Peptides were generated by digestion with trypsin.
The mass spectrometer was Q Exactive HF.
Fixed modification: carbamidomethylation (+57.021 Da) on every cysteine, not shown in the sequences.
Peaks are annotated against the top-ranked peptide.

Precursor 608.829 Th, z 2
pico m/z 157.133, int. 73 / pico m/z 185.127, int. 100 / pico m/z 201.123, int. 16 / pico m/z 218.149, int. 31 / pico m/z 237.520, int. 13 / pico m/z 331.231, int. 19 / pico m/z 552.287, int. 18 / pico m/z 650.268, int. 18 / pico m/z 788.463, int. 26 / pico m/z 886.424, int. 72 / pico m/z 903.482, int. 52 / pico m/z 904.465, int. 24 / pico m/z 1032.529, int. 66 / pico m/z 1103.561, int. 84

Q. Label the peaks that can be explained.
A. 218.149 (y2) | 331.231 (y3) | 788.463 (y7) | 903.482 (y8) | 1032.529 (y9) | 1103.561 (y10) | 552.287 (y10++) | 185.127 (b2) | 886.424 (b8) | 201.123 (y2-NH3) | 157.133 (a2)

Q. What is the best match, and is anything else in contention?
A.
1) IAEDVSRDLAK, almost certain, 99%

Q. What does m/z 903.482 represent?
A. Peak at m/z 903.482, assigned y8: the last 8 residues (DVSRDLAK), charge 1+.

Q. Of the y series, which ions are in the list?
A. y2, y3, y7, y8, y9 and y10.

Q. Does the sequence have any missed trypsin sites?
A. 1, C-terminal to R7.